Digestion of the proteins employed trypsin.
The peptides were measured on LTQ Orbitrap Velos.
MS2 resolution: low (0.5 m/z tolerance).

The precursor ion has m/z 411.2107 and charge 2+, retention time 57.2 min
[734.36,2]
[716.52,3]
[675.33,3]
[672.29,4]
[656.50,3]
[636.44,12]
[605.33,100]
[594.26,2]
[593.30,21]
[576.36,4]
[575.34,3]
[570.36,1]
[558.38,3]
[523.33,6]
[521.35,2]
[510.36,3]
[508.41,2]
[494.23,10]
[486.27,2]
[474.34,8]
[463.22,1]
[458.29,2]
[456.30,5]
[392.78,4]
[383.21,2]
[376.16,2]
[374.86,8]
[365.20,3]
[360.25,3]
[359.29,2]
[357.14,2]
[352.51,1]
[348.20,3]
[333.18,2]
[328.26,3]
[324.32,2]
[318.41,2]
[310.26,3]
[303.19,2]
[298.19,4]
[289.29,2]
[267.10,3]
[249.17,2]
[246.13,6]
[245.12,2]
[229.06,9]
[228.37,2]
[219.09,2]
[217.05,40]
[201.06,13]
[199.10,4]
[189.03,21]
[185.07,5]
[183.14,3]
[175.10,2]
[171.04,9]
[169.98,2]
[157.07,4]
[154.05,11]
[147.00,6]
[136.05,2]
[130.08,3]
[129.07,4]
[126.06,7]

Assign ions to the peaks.
  147.00 y1 +K
  246.13 y2 +V
  359.29 y3 +L
  474.34 y4 +D
  605.33 y5 +M
  734.36 y6 +E
  217.05 b2 +SE
  348.20 b3 +M
  576.36 b5 +DL
  675.33 b6 +V
  129.07 y1-H2O
  456.30 y4-H2O
  199.10 b2-H2O
  189.03 a2

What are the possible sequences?
SEMDLVK (confident, 99%)

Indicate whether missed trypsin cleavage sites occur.
The peptide contains none.

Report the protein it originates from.
Cysteine protease C (K4NQ58), residues 230 to 236; number of other genes with the same peptide: 1.

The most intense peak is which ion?
The signal at m/z 605.33 is annotated y5: the last 5 residues (MDLVK), charge 1+.